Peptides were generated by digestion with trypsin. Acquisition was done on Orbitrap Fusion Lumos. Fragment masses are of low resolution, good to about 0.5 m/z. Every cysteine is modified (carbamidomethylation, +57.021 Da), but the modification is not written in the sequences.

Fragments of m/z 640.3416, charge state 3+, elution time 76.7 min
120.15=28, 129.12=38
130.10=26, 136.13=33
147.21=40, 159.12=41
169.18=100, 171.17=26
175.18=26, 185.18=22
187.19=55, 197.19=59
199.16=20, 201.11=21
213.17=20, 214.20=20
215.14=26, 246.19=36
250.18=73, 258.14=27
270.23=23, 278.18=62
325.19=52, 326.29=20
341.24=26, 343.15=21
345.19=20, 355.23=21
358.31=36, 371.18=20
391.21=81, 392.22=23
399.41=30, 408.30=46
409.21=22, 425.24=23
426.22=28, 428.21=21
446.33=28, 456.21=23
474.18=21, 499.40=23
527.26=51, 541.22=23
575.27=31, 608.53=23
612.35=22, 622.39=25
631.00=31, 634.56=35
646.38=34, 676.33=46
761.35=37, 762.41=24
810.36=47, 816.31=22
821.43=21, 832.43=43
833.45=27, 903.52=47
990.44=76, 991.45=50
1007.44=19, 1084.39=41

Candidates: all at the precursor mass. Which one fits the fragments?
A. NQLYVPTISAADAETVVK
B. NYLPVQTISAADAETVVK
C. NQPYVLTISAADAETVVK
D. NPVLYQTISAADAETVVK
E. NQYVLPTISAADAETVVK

B, peptide NYLPVQTISAADAETVVK.

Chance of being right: 99%
Fragment assignments:
y1: 147.21
y2: 246.19
y3: 345.19
y4: 446.33
y5: 575.27
y6: 646.38
y7: 761.35
y8: 832.43
y9: 903.52
y10: 990.44
y16 2+: 821.43
b2: 278.18
b3: 391.21
b7: 816.31
y1-H2O: 129.12
y4-H2O: 428.21
a2: 250.18
parent-H2O 3+: 634.56
imm. Y: 136.13
b3 iso1: 392.22
y8 iso1: 833.45
y10 iso1: 991.45